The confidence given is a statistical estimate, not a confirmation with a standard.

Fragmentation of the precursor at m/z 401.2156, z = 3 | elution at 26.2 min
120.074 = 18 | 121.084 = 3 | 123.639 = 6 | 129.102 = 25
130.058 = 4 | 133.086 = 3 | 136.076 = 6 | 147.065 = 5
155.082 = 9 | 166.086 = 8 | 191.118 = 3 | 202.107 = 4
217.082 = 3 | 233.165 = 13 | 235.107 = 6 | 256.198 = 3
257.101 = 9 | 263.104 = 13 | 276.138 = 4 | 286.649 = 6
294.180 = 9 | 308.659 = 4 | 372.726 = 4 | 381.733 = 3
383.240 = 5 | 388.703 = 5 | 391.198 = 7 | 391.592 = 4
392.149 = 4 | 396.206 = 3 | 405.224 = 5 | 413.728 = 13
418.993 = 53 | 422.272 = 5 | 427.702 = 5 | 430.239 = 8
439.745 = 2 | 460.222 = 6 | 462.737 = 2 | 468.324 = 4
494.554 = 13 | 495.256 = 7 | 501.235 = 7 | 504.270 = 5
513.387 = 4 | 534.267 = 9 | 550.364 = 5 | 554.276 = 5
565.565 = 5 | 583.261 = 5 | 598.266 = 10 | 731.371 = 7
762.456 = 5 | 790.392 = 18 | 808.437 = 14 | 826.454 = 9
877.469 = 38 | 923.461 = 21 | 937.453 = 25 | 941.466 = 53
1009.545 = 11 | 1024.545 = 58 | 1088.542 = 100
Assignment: IFDEM(+15.99)KKKF - 99%
Precursor mass error: +3.1 ppm | Matched intensity: 42% | Bonds covered: 7 of 8 | Species: Homo sapiens
Labelled peaks: 166.09 = y1 | 233.17 = a2 | 294.18 = y2 | 413.73 = y6^2+ | 422.27 = y3 | 462.74 = y7-17^2+ | 550.36 = y4 | 808.44 = y6-18 | 826.45 = y6 | 923.46 = y7-18 | 941.47 = y7 | 1024.55 = y8-64 | 1088.54 = y8

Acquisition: The sample material stems from Homo sapiens. Sample details: strain: C1R.B*35:01; material: B-lymphoblastoid cells; genotype: transfected with HLA-B*35:01; treatment: uninfected; extract: HLA class I peptides immunopurified with W6/32 antibody; fraction: pool 7. No protease digestion was performed before the peptides were measured. The spectra were recorded on Q Exactive.